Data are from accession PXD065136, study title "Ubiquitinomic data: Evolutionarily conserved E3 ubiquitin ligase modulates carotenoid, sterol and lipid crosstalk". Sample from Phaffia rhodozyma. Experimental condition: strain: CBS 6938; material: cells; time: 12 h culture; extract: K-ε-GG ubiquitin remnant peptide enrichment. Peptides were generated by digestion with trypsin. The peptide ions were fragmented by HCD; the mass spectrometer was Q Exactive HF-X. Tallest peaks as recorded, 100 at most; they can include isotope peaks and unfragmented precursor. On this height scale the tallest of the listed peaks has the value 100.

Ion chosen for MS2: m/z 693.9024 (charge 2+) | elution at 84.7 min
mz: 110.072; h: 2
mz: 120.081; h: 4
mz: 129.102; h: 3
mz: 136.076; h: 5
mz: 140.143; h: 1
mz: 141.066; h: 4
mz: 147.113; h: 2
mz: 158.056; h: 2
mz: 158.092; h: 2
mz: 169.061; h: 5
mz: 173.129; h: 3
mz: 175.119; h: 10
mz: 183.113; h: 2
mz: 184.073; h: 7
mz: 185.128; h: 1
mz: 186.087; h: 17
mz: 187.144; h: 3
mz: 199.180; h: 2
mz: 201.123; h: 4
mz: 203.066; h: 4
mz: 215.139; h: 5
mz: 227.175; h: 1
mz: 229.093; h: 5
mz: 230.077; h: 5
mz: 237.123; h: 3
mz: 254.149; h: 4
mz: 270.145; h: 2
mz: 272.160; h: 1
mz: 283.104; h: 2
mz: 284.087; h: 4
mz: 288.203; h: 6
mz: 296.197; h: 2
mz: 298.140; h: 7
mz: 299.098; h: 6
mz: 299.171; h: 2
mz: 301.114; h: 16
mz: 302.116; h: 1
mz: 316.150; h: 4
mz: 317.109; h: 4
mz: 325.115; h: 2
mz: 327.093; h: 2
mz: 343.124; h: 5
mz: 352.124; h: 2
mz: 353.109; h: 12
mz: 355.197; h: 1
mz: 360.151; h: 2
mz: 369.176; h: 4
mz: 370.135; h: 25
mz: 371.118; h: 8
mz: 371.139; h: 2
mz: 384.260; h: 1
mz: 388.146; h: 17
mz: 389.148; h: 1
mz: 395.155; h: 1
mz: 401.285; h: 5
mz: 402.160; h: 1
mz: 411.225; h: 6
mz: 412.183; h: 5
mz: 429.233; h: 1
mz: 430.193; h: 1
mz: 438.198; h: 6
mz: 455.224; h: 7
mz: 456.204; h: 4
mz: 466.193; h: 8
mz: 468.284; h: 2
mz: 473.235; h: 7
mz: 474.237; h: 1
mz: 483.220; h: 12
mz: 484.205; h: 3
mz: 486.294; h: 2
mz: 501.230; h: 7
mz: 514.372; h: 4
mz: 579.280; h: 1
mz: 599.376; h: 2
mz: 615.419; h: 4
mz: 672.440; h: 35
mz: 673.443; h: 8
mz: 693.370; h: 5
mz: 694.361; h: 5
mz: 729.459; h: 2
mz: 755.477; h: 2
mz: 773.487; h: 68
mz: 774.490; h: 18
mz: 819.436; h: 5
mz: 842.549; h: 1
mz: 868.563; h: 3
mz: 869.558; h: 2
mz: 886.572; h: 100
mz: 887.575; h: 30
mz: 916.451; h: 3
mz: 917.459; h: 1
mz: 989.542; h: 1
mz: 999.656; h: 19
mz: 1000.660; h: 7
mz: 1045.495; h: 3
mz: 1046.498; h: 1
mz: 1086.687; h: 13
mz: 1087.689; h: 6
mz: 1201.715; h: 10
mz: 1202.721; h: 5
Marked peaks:
a2	158.092
b2-17	169.061
internal SI-28	173.129
y1	175.119
internal SI-18	183.113
b2	186.087
internal IT-28	187.144
internal II-28	199.180
internal SI	201.123
internal DS	203.066
internal IT	215.139
internal II	227.175
internal ND	230.077
internal ITG-18	254.149
internal ITG	272.160
b3-18	283.104
b3-17	284.087
y2	288.203
internal DSI-18	298.140
internal NDS-18	299.098
b3	301.114
b3 iso1	302.116
internal DSI	316.150
internal NDS	317.109
a4	360.151
b4-18	370.135
b4-17	371.118
b4-18 iso1	371.139
y3-17	384.260
b4	388.146
b4 iso1	389.148
y3	401.285
internal DSII	429.233
internal NDSI	430.193
a5	473.235
a5 iso1	474.237
b5-18	483.220
b5-17	484.205
b5	501.230
y4	514.372
y5	615.419
y6	672.440
y6 iso1	673.443
y7-18	755.477
y7	773.487
y7 iso1	774.490
y8-18	868.563
y8	886.572
y8 iso1	887.575
y9	999.656
y9 iso1	1000.660
y10	1086.687
y10 iso1	1087.689
y11	1201.715
y11 iso1	1202.721
Ranking:
1) ANDSIITGTLILR: secure
Modifications: none
Formula: C60H107N17O20
Calculated monoisotopic mass: 1385.7878 Da
Matched intensity: 79%
Cleavages seen: 11 of 12
Protein's organism: Phaffia rhodozyma
Precursor neutral mass: 1385.790 Da